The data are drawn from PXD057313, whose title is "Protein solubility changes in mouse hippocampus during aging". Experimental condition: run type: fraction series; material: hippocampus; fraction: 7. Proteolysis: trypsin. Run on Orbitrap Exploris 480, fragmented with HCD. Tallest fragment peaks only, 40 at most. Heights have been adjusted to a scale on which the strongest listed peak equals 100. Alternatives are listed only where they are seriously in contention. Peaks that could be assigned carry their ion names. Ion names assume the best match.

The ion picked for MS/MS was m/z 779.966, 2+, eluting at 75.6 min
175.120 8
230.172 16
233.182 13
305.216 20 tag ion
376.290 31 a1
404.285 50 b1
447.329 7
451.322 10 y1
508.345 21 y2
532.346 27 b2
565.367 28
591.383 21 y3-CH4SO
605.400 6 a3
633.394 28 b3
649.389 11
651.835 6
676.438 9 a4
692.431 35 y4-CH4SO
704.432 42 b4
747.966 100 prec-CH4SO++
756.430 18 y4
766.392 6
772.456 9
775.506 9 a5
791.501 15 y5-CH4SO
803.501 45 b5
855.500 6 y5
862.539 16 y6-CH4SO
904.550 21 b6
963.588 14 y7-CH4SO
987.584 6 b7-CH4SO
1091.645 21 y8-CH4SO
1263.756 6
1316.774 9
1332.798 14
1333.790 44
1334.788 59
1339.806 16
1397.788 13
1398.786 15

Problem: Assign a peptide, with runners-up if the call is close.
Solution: [TMTpro]-VQTAVTM[Oxidation]GK[TMTpro] [confident, 99%]